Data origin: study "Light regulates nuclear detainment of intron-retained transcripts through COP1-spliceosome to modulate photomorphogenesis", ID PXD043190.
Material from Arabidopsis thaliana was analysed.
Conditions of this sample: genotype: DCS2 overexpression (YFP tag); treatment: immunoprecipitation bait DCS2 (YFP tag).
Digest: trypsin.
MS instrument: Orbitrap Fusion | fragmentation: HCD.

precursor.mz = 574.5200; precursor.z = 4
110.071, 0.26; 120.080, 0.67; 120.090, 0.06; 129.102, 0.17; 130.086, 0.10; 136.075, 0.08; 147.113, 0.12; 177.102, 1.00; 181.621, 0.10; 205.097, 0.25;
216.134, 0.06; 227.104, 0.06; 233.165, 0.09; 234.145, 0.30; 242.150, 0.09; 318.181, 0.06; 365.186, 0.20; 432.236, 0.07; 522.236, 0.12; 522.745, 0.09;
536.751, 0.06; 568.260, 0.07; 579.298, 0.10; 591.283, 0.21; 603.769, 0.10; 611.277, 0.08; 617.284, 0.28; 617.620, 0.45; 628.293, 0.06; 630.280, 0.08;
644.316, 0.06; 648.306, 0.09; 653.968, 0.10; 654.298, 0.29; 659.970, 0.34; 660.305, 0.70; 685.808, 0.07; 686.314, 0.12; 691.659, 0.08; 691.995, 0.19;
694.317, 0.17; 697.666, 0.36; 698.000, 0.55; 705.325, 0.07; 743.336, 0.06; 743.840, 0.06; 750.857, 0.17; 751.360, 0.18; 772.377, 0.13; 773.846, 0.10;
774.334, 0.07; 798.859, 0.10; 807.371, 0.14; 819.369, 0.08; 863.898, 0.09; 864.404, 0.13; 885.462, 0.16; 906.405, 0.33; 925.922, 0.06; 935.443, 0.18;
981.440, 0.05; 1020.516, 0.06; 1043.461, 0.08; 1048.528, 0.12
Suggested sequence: GFIQFRPGGEYHSNNPEMSK [confident, 99%]
Mods: none
Elemental formula: C101H147N29O31S
Precursor mass error: -1.3 ppm
Share of listed intensity explained: 67%
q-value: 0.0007
Measured neutral mass: 2294.051 Da
Peak labels: 110.071 imm. H, 120.080 imm. F, 129.102 y(1)-H2O, 130.086 y(1)-NH3, 136.075 imm. Y, 147.113 y(1), 177.102 a(2), 205.097 b(2), 216.134 y(2)-H2O, 227.104 PE internal, 234.145 y(2), 242.150 IQ internal, 318.181 b(3), 365.186 y(3), 432.236 QFR internal, 522.236 y(9)^2+, 568.260 y(15)^3+, 591.283 y(5), 603.769 y(10)^2+, 617.284 y(16)^3+, 617.620 y(16)^3+ isotope, 659.970 y(17)^3+, 660.305 y(17)^3+ isotope, 697.666 y(18)^3+, 698.000 y(18)^3+ isotope, 705.325 y(6), 773.846 y(14)^2+, 819.369 y(7), 906.405 y(8), 1043.461 y(9)